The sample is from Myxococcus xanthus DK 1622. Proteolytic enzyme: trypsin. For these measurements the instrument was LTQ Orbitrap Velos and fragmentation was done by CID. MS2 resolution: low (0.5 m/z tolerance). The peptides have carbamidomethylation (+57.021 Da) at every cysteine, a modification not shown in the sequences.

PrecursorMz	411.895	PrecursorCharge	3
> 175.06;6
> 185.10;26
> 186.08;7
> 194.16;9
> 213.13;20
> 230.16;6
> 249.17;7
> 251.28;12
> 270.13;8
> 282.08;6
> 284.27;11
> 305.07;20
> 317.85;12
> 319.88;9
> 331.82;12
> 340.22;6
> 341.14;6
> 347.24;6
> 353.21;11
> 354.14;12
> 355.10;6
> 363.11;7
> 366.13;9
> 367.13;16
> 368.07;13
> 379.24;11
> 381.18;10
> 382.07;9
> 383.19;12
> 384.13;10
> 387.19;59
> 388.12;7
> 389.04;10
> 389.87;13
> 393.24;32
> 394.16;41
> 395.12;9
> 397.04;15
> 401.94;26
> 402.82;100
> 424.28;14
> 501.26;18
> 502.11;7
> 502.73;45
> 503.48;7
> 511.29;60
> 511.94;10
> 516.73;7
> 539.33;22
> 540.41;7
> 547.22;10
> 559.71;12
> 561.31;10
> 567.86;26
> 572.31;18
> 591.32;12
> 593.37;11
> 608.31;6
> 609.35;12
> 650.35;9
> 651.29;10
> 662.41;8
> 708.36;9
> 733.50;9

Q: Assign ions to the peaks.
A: 175.06: y1 +R | 387.19: y3 +PD | 501.26: y4 +N | 251.28: y4++ | 572.31: y5 +A | 511.29: y9++ | 567.86: y10++ +L | 213.13: b2 +VL | 341.14: b3 +Q | 591.32: b5 +HL | 662.41: b6 +A | 331.82: b6++ | 733.50: b7 +A | 424.28: b8++ +N | 388.12: y3 isotope | 502.11: y4 isotope

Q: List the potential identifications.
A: VLQHLAANPDR
Probability correct: 99%
Alternative assignments: n/a

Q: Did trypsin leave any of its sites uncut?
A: Count: 0.

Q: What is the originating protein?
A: Glucose-6-phosphate isomerase (pgi, Q1CX51), residues 501 to 511.

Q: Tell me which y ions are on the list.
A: y1, y3, y4, y5, y9 and y10.